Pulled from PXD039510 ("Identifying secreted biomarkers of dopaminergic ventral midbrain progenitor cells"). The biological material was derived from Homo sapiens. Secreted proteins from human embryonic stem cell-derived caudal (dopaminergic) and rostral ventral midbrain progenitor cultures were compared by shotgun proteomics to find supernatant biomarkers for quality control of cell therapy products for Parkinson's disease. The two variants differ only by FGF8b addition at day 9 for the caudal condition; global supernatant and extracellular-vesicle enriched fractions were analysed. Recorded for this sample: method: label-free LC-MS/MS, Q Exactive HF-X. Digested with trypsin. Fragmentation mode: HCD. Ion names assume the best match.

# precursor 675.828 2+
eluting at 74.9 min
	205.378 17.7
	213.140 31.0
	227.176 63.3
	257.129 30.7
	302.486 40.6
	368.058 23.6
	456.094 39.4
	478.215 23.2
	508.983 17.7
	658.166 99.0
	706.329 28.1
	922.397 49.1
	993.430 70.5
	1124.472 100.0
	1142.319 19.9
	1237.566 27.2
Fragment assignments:
- y4, 478.22
- y6 +LD, 706.33
- y8 +TD, 922.40
- y9 +A, 993.43
- y10 +M, 1124.47
- y11 +L, 1237.57
- b2 +IL, 227.18
Proposed sequence: ILMATDLDSEDK - 99%
Mods: none
Monoisotopic mass: 1349.6384 Da
Share of listed intensity explained: 53%
Precursor neutral mass: 1349.641 Da
Order taken from the database: T5-D6, L7-D8, S9-K12